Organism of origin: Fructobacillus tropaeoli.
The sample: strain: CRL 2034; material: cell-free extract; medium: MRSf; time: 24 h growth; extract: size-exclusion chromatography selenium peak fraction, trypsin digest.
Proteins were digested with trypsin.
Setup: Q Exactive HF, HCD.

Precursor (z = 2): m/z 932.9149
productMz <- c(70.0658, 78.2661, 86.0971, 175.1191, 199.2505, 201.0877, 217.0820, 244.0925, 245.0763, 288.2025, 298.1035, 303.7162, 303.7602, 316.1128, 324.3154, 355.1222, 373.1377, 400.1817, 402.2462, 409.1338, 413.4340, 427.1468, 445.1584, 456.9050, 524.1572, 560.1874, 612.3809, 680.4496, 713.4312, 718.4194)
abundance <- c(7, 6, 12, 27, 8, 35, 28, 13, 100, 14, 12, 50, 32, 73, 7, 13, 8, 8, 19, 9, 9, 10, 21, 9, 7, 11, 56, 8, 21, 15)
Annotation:
P immonium	70.0658
L/I immonium	86.0971
y(1)	175.1191
int(EA)	201.0877
a(2)	217.0820
int(DQ)	244.0925
b(2)	245.0763
y(2)	288.2025
b(3)-H2O	298.1035
b(3)	316.1128
int(EDQ-H2O)	355.1222
int(EDQ)	373.1377
y(3)	402.2462
b(4)-H2O	427.1468
b(4)	445.1584
b(5)	560.1874
y(5)	612.3809
y(6)	713.4312
Possible identities:
1. DEAEDQADYDTPLNIR [99%]
PTMs: none; Molecular formula: C77H117N21O33; Monoisotopic mass: 1863.8123 Da; Precursor error: +1.6 ppm; Residues the ladder does not order: D1-E2, Q6-D10, P12-L13